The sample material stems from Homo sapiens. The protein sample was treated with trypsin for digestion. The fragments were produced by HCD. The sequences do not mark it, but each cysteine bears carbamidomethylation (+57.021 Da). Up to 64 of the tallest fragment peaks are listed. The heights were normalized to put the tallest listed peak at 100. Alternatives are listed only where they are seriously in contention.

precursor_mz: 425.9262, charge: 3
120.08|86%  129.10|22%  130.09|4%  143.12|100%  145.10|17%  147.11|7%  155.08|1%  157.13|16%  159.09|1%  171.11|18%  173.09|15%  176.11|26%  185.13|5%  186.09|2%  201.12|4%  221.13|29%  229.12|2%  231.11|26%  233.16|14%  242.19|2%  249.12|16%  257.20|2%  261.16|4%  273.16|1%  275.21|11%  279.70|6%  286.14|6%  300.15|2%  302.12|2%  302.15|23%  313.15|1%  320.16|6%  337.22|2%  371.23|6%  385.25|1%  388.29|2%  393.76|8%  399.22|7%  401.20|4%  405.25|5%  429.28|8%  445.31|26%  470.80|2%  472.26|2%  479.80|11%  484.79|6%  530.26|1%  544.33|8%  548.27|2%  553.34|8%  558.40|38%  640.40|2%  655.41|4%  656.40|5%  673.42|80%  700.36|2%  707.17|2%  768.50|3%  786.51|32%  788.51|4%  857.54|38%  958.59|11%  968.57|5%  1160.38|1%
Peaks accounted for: 120.08 (Imm-F); 129.10 (y1-H2O); 130.09 (y1-NH3); 143.12 (a2); 145.10 (internal TA-CO); 147.11 (y1); 155.08 (internal TA-H2O); 157.13 (internal AI-CO); 171.11 (b2); 173.09 (internal TA); 185.13 (internal AI); 201.12 (internal IN(deam)-CO); 221.13 (internal FT-CO); 229.12 (internal IN(deam)); 231.11 (internal FT-H2O); 233.16 (internal LF-CO); 242.19 (internal LK); 249.12 (internal FT); 257.20 (y2-H2O); 261.16 (internal LF); 275.21 (y2); 279.70 (y5++); 286.14 (internal N(deam)LG); 300.15 (internal AIN(deam)); 302.15 (internal FTA-H2O); 320.16 (internal FTA); 337.22 (y6++); 388.29 (y3); 393.76 (y7++); 399.22 (internal IN(deam)LG); 401.20 (internal TAIN(deam)); 429.28 (y8++); 445.31 (y4); 470.80 (y9-H2O++); 472.26 (b5-H2O); 479.80 (y9++); 544.33 (y10-H2O++); 553.34 (y10++); 558.40 (y5); 656.40 (y6-NH3); 673.42 (y6); 700.36 (b7-H2O); 786.51 (y7); 857.54 (y8); 958.59 (y9)
Candidates:
1. GLFTAIN(deam)LGLKK	firm
PTMs: deamidation on N7
Molecular formula: C60H102N14O16
Calculated mass: 1274.7598 Da
Bonds covered: 10 of 11
Protein match: Sphingomyelin phosphodiesterase (SMPD1, P17405)